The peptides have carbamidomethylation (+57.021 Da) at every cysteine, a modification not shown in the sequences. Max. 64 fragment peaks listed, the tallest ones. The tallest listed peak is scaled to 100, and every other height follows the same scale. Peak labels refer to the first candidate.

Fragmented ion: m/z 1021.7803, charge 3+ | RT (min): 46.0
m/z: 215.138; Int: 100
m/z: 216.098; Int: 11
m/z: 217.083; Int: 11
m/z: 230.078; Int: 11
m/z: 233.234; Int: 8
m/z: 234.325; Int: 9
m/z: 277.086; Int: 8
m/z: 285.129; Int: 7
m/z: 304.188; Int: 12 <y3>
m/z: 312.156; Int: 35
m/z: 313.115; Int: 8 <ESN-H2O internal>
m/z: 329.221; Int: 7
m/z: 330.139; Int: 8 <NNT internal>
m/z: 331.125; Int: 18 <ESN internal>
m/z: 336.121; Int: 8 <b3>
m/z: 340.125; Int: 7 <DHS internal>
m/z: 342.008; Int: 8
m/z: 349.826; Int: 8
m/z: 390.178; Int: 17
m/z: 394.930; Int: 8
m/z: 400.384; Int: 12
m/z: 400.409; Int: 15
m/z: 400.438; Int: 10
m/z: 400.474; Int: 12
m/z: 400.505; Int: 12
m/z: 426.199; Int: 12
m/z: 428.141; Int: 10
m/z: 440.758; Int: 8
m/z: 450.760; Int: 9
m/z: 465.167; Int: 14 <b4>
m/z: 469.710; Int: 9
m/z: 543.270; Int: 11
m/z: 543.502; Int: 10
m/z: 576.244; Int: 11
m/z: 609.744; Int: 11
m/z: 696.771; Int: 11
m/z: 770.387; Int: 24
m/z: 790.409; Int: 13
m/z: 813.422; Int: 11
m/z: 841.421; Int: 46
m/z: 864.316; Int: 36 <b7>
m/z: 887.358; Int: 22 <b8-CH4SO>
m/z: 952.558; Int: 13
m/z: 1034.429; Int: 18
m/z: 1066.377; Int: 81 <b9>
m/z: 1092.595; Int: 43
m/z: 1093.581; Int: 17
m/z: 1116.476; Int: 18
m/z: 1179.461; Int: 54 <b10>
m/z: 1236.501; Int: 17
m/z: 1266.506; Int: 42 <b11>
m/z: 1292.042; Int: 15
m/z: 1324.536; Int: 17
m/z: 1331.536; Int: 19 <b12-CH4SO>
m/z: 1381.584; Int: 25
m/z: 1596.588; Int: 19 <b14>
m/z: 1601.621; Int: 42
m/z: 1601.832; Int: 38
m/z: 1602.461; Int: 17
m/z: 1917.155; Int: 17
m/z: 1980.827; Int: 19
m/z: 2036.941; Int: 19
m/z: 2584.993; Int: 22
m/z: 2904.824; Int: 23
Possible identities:
#1 TSM[+15.9949]EFDHSDLSESNNQHLNNTNDLTIA | high, 90%
Precursor error: +1.0 ppm; Share of listed intensity explained: 28%; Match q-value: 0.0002; Observed mass: 3062.319 Da

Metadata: The sample comes from Schistosoma mansoni. Conditions of this sample: material: esophageal fragment; time: adult, 45 days after mouse infection. Proteins were proteolysed with trypsin.